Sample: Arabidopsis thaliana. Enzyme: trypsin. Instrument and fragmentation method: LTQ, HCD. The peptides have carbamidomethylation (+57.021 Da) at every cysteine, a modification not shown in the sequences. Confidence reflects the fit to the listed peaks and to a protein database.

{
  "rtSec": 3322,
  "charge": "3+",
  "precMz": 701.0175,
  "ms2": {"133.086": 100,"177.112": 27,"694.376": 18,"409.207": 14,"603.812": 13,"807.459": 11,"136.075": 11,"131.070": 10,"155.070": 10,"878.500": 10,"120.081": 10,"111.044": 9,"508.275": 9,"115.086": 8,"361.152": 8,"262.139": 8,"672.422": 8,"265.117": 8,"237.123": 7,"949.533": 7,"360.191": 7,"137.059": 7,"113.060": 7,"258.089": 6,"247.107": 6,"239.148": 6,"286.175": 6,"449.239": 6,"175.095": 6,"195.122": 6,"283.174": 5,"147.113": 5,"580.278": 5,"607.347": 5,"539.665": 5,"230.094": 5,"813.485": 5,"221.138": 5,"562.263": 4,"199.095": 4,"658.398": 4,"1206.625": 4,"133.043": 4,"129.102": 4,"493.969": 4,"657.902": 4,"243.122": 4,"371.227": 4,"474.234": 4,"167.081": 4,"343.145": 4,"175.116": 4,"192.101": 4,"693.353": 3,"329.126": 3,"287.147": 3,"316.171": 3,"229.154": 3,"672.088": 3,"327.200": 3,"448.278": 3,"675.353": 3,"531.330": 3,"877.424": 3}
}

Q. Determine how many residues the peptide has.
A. Peptide length = 19 residues.

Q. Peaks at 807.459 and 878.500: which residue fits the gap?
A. A residue mass of 71.037, that of alanine (A), matches the observed gap of 71.041.

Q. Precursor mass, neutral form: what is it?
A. 2100.031 Da, calculated as (m/z − 1.00728) × 3.

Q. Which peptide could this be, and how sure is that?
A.
* YTIAMLSDPCAALSVVFDK (0.99)

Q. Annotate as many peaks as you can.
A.
694.376,y6
409.207,y3
603.812,y11²⁺
807.459,y7
136.075,immonium Y
878.500,y8
120.081,immonium F
508.275,y4
262.139,y2
265.117,b2
237.123,a2
949.533,y9
360.191,b3-H2O
247.107,b2-H2O
286.175,TIA internal
449.239,b4
147.113,y1
580.278,b5
607.347,y5
562.263,b5-H2O
1206.625,y11
133.043,immonium C(cam)
129.102,y1-H2O
371.227,ALSV internal
329.126,PCA internal
316.171,IAM internal
675.353,b6-H2O

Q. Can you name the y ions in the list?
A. y1, y2, y3, y4, y5, y6, y7, y8, y9 and y11.

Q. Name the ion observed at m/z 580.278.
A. The peak at m/z 580.278 is the ion b5, which here means the first 5 residues (YTIAM), charge 1+.